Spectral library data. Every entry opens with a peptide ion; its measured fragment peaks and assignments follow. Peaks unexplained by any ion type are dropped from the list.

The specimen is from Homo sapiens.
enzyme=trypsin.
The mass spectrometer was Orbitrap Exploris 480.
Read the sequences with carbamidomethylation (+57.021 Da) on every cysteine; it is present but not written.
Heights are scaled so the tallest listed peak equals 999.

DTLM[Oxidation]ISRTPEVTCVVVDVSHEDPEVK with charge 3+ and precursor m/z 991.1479
110.071 107 immonium H
129.102 159 y1-H2O
130.086 164 y1-NH3
133.043 205 immonium C(cam)
147.113 294 y1
217.081 74 b2
227.102 184 internal PE
246.181 446 y2
262.085 60 internal TC
312.155 114 b3-H2O
326.170 138 internal PEV
330.166 75 b3
361.153 76 internal VTC
382.135 72 internal HED
469.167 118 internal SHED
472.276 999 y4
477.200 191 b4
520.255 65 y9^2
577.769 69 y10^2
580.784 181 b10^2
587.303 92 y5
590.284 66 b5
627.303 90 y11^2
630.318 222 b11^2
671.836 130 b12-H2O^2
676.837 70 y12^2
680.843 138 b12^2
716.345 117 y6
751.850 94 b13-H2O^2
833.418 101 b7
853.403 170 y7
934.465 231 b8
940.436 316 y8
969.817 92 precursor-CH4SO^3
1039.504 181 y9
1096.562 66 b10-CH4SO
1154.531 394 y10
1160.561 233 b10
1193.076 62 b21^2
1250.587 315 b22^2
1253.599 461 y11
1259.628 206 b11
1342.664 74 b12-H2O
1352.668 312 y12
1360.676 131 b12
1363.637 119 b24^2
1451.735 77 y13
1520.708 66 b13
1619.773 74 b14
Confidence: 99%

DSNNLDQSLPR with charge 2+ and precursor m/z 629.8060
158.093 187 y1-NH3
175.071 404 a2
175.119 458 y1
185.056 115 b2-H2O
203.066 193 b2
255.145 151 y2-NH3
272.172 892 y2
299.099 146 b3-H2O
385.256 181 y3
414.124 116 b4-NH3
431.152 143 b4
472.288 389 y4
544.235 100 b5
583.322 126 y5-NH3
600.347 569 y5
715.375 999 y6
828.459 367 y7
925.477 101 y8-NH3
942.501 267 y8
Confidence: 99%